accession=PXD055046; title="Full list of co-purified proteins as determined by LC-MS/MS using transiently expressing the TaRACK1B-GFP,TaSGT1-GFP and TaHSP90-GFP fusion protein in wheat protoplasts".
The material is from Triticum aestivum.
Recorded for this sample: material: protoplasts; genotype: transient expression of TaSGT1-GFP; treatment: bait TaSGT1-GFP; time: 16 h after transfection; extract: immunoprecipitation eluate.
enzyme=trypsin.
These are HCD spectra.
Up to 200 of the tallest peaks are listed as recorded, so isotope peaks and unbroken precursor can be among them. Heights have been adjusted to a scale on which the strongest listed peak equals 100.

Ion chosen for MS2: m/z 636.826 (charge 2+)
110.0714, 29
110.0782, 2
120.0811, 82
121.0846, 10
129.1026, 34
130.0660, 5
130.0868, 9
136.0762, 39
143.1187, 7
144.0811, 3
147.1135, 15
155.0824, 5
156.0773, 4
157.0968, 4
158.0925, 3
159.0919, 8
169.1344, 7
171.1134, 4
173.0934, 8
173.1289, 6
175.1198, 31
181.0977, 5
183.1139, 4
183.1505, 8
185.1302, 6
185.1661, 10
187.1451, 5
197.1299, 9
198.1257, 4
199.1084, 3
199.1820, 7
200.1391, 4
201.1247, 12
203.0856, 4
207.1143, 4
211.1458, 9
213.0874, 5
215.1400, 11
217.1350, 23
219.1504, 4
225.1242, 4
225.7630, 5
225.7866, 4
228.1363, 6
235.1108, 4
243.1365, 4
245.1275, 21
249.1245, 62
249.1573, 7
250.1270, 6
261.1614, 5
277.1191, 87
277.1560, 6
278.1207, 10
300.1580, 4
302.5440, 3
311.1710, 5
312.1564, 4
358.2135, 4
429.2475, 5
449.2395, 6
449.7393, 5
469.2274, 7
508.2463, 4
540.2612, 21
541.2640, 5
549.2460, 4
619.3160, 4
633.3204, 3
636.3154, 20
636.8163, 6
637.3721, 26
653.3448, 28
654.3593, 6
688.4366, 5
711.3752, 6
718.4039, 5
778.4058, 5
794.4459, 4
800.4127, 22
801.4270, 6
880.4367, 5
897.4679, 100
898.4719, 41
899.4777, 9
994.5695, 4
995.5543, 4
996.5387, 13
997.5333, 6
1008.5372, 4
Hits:
#1 FEVPFIAMYR (confident, 99%)
Elemental formula: C62H89N13O14S | Explained intensity: 63% | Cleavages seen: 7 of 9 | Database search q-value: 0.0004 | Order not fixed by the main ion series: F1-E2, M8-Y9
Fragment ions:
- 175.1198: y1 +R
- 469.2274: y3 +MY
- 540.2612: y4 +A
- 653.3448: y5 +I
- 800.4127: y6 +F
- 897.4679: y7 +P
- 449.2395: y7 2+
- 996.5387: y8 +V
- 277.1191: b2 +FE
- 158.0925: y1-NH3
- 880.4367: y7-NH3
- 249.1245: a2
- 169.1344: internal VP-CO
- 185.1302: internal IA
- 197.1299: internal VP
- 203.0856: internal AM
- 217.1350: internal PF-CO
- 245.1275: internal PF
- 261.1614: internal FI
- 358.2135: internal PFI
- 429.2475: internal PFIA
- 120.0811: imm. F
- 136.0762: imm. Y
- 121.0846: imm. F 13C
- 250.1270: a2 13C
- 278.1207: b2 13C
- 449.7393: y7 2+ 13C
- 541.2640: y4 13C
- 898.4719: y7 13C
- 899.4777: y7 13C2
- 997.5333: y8 13C